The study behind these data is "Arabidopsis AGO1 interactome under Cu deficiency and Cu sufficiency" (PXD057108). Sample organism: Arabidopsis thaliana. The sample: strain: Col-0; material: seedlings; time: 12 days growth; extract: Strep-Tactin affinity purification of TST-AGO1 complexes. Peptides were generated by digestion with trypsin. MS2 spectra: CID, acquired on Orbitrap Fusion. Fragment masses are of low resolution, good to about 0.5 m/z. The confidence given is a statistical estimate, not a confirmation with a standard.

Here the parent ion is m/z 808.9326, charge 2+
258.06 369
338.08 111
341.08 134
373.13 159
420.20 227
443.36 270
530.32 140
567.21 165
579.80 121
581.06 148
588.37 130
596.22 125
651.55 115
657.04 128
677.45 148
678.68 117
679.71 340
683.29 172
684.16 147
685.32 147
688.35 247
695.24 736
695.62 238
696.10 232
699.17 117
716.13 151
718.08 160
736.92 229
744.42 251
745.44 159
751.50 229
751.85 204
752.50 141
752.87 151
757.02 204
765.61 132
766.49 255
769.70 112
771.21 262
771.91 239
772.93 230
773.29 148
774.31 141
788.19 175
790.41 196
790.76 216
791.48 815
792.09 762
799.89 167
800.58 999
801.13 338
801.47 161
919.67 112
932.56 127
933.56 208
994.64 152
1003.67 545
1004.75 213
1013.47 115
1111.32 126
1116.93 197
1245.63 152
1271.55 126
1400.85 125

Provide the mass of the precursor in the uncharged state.
Neutral mass = 2 × (m/z − 1.00728) = 1615.851 Da.

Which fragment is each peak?
588.37 (y5+) | 932.56 (y8+ +DTQ) | 1003.67 (y9+ +A) | 1245.63 (y11+ +EL) | 751.50 (y13++ +KQ) | 685.32 (b6+) | 596.22 (b5-H2O+) | 799.89 (precursor-H2O++) | 1004.75 (y9+ M+1)

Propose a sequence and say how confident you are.
DKQELADTQKELAK
P(correct): 0.99

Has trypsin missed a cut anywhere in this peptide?
The missed-cleavage count is 2, with no cut after K2 and K10.